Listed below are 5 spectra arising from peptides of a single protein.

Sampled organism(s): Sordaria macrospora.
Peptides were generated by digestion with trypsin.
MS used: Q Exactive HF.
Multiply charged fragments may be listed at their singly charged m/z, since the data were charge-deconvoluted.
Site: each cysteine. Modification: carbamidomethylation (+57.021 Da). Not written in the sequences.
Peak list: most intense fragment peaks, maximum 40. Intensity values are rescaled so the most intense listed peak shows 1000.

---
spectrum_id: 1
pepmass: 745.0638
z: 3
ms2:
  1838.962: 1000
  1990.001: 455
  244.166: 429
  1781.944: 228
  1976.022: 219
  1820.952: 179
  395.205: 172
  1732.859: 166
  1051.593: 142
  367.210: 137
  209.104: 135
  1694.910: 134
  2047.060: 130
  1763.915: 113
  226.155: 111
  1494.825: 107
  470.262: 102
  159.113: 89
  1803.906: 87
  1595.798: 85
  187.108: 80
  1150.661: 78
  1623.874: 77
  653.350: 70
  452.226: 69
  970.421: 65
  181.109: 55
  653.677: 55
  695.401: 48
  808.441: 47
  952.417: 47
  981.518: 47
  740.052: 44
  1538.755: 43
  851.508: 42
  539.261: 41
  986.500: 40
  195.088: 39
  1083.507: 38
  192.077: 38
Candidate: SVAHGSAESGSLVAERPKPEPK 0.99
Peak annotations: 1838.962 -> y18, 1990.001 -> b20, 244.166 -> y2, 1781.944 -> y17, 1976.022 -> y19, 1820.952 -> y18-18, 395.205 -> b4, 1051.593 -> y9, 367.210 -> a4, 209.104 -> internal-AH, 1694.910 -> y16, 2047.060 -> y20, 1763.915 -> b18, 226.155 -> y2-18, 1494.825 -> y14, 470.262 -> y4, 159.113 -> a2, 187.108 -> b2, 1150.661 -> y10, 1623.874 -> y15, 452.226 -> b5, 970.421 -> b11, 181.109 -> internal-AH-28, 952.417 -> b11-18, 1538.755 -> b16, 851.508 -> y7, 539.261 -> b6, 986.500 -> b20-18(2+), 195.088 -> internal-HG, 1083.507 -> b12

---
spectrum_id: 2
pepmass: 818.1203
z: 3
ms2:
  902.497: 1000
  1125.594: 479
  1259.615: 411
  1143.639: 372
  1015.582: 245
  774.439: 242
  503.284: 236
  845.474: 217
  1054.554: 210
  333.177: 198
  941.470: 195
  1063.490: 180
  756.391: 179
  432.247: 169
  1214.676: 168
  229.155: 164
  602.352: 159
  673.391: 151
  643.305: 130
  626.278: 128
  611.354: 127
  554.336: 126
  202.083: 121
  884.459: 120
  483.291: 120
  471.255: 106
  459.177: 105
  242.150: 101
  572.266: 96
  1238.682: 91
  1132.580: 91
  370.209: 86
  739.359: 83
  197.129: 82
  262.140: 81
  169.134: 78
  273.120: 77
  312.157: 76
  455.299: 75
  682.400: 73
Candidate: SNAGEIAIGAGIAIAGALGATAVAVADK 0.99
Peak annotations: 902.497 -> y10, 1125.594 -> b13, 1143.639 -> y13, 1015.582 -> y11, 774.439 -> y8, 503.284 -> y5, 845.474 -> y9, 1054.554 -> b12, 333.177 -> y3, 941.470 -> b11, 756.391 -> b8, 432.247 -> y4, 1214.676 -> y14, 602.352 -> y6, 673.391 -> y7, 643.305 -> b7, 626.278 -> b7-17, 202.083 -> b2, 242.150 -> internal-AIG, 572.266 -> b6, 1238.682 -> b14, 739.359 -> b8-17, 262.140 -> y2, 273.120 -> b3

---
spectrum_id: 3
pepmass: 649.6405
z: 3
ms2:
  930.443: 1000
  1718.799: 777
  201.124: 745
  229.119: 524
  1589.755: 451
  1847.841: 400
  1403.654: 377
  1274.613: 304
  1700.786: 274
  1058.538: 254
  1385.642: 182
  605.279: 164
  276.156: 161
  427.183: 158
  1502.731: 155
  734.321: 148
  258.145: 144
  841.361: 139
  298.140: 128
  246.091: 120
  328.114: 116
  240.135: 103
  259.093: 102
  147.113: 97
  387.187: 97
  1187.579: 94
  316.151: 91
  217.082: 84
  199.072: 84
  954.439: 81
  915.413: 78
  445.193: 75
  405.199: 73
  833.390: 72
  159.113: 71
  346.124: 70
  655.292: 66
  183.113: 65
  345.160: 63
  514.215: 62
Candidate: VEESVESEKPVEAEEEK 0.99
Peak annotations: 930.443 -> y8, 1718.799 -> y15, 201.124 -> a2, 229.119 -> b2, 1589.755 -> y14, 1847.841 -> y16, 1403.654 -> y12, 1274.613 -> y11, 1700.786 -> y15-18, 1058.538 -> y9, 1385.642 -> y12-18, 605.279 -> y5, 276.156 -> y2, 427.183 -> b4-18, 1502.731 -> y13, 734.321 -> y6, 258.145 -> y2-18, 298.140 -> internal-ESV-18, 328.114 -> internal-EES-18, 259.093 -> internal-EE, 147.113 -> y1, 387.187 -> y3-18, 1187.579 -> y10, 316.151 -> internal-ESV, 217.082 -> internal-ES, 199.072 -> internal-ES-18, 915.413 -> y16-18(2+), 445.193 -> b4, 405.199 -> y3, 833.390 -> y7, 346.124 -> internal-EES, 655.292 -> b6-18

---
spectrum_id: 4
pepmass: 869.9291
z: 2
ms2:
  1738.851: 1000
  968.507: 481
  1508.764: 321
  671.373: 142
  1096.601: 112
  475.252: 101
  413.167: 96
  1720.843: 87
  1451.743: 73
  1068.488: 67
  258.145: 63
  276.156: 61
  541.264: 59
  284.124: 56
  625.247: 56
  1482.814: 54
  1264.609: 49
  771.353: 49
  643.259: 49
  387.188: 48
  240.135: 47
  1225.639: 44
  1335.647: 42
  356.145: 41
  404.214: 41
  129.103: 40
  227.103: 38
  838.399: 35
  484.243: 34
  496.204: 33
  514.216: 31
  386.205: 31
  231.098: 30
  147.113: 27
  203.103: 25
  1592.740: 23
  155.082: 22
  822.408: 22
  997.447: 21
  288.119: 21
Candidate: TEGPEEKPEAPVAQEK 0.99
Peak annotations: 1738.851 -> parent, 968.507 -> y9, 1508.764 -> y14, 671.373 -> y6, 1096.601 -> y10, 475.252 -> y4, 413.167 -> internal-EGPE, 1451.743 -> y13, 1068.488 -> b10, 258.145 -> y2-18, 276.156 -> y2, 284.124 -> internal-EGP, 625.247 -> b6-18, 1264.609 -> b12, 771.353 -> b7, 643.259 -> b6, 387.188 -> y3-17, 1225.639 -> y11, 1335.647 -> b13, 356.145 -> internal-PEE, 404.214 -> y3, 129.103 -> y1-18, 227.103 -> internal-PE, 484.243 -> internal-PEEK, 496.204 -> b5-18, 514.216 -> b5, 386.205 -> y3-18, 231.098 -> b2, 147.113 -> y1, 203.103 -> a2, 1592.740 -> b15, 155.082 -> internal-GP, 997.447 -> b9, 288.119 -> b3

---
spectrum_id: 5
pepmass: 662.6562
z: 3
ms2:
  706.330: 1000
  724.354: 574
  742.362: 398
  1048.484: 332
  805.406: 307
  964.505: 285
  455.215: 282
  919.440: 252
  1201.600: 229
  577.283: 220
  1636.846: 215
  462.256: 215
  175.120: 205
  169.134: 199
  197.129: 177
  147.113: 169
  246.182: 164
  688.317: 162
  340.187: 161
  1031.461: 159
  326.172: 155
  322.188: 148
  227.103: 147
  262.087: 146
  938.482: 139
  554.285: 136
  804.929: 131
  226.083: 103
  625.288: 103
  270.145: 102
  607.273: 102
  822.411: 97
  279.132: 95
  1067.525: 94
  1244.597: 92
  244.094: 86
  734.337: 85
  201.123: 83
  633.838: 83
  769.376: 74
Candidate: VPEIDSTPVENVEDSEVK 0.98
Peak annotations: 706.330 -> y6, 724.354 -> b7-18, 742.362 -> b7, 1048.484 -> y9, 455.215 -> internal-PEID, 919.440 -> y8, 577.283 -> y5, 462.256 -> y4, 169.134 -> a2, 197.129 -> b2, 147.113 -> y1, 246.182 -> y2, 688.317 -> y6-18, 340.187 -> internal-PEI, 1031.461 -> y9-17, 326.172 -> b3, 227.103 -> internal-PE, 938.482 -> b9, 554.285 -> b5, 226.083 -> internal-EN-18, 1067.525 -> b10, 1244.597 -> y11, 244.094 -> internal-EN

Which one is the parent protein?
Uncharacterized protein (SMACR_03978, A0A8S9A0S3).

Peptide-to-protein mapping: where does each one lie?
VPEIDSTPVENVEDSEVK (315-332), TEGPEEKPEAPVAQEK (498-513), VEESVESEKPVEAEEEK (518-534), SNAGEIAIGAGIAIAGALGATAVAVADK (993-1020), SVAHGSAESGSLVAERPKPEPK (1064-1085).

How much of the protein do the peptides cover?
Sequence coverage is 7% (101 of 1415 residues).